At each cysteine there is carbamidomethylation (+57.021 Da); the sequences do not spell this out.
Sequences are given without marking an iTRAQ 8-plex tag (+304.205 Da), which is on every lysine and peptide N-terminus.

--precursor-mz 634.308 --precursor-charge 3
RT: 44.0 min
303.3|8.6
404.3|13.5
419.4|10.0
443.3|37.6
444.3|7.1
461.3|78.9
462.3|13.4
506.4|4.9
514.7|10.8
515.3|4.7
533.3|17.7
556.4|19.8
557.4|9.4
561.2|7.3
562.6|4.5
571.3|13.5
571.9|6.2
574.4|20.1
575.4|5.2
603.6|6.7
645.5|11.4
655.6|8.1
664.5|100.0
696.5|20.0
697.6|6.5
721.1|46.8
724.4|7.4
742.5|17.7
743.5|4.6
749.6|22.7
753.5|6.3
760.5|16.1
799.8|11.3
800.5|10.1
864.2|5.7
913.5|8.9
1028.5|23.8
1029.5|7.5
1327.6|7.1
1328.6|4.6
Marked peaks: y(3) = 303.3 | y(4) = 404.3 | b(1) = 419.4 | y(5)-H2O = 443.3 | y(5) = 461.3 | y(5)+i = 462.3 | b(2) = 533.3 | y(6)-H2O = 556.4 | b(7)-H2O²⁺ = 562.6 | b(7)²⁺ = 571.3 | y(6) = 574.4 | y(6)+i = 575.4 | y(12)²⁺ = 603.6 | y(7) = 645.5 | b(9)-H2O²⁺ = 655.6 | b(9)²⁺ = 664.5 | b(3) = 696.5 | b(3)+i = 697.6 | b(10)²⁺ = 721.1 | b(11)²⁺ = 749.6 | b(4) = 753.5 | y(8) = 760.5 | b(12)²⁺ = 799.8 | b(14)²⁺ = 864.2 | b(5) = 913.5 | b(6) = 1028.5 | b(6)+i = 1029.5 | b(9) = 1327.6 | b(9)+i = 1328.6
Shortlist:
1) NNYGCDLDALGTGAR 99%
Calculated mass: 1899.9052 Da | Intensity explained: 86% | Bond coverage: 13 of 14 | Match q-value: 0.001 | Measured neutral mass: 1899.902 Da | Order not fixed by the main ion series: G13-A14

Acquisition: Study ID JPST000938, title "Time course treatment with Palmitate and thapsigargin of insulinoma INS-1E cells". The biological source of the sample is Rattus rattus. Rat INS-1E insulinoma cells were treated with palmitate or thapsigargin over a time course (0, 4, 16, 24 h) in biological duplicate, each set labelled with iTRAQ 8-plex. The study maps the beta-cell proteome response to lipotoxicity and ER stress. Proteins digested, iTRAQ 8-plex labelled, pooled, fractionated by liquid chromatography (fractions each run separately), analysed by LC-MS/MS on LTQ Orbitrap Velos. Sample conditions: material: INS-1E insulinoma cells; strain: INS-1E. The sample was digested using trypsin. The instrument in this experiment was LTQ Orbitrap Velos; ions were fragmented by CID. Fragments were measured at unit resolution, so match them within 0.5 m/z.